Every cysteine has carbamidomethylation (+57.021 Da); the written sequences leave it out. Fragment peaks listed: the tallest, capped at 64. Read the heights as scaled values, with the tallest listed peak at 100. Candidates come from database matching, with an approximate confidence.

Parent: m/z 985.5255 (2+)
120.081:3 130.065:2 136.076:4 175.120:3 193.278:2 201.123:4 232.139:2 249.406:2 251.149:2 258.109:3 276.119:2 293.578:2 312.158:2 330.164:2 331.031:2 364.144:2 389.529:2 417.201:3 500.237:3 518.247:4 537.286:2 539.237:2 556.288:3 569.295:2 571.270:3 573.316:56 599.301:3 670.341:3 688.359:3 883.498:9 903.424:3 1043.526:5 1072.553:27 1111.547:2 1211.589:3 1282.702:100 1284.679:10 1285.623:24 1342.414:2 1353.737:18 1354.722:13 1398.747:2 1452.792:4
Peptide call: TSSLEVAPLPMTAVPPFGR
Confidence in the match: 90%
PTMs: none | Formula: C89H144N22O26S | Error: +1.1 ppm | Bond coverage: 8 of 18 | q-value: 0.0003 | Protein: AP-1 complex subunit gamma (Tb04.5E12.910, Q580A4) | Residues: 739-757 | Precursor neutral mass: 1969.036 Da | Residues whose order the peaks leave open: T1-S3, L4-E5, P8-L9, P10-V14, P15-F17
Labelled peaks:
ion	m/z
imm(F)	120.081
y1	175.120
internal-SL	201.123
y2	232.139
b3-H2O	258.109
b3	276.119
internal-SLE-H2O	312.158
internal-SLE	330.164
internal-SSLE	417.201
b5-H2O	500.237
b5	518.247
y5-NH3	556.288
y5	573.316
b6-H2O	599.301
b7-H2O	670.341
b7	688.359
y10	1072.553
y12	1282.702
y13	1353.737
y14	1452.792

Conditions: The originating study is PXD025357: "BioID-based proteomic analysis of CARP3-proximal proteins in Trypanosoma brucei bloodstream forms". This one is from Trypanosoma brucei. Recorded for this sample: material: cells; time: bloodstream form. Proteolysis was carried out with trypsin. Measurements were performed with Q Exactive as the instrument. Charge deconvolution was applied to those fragments whose charge was readable.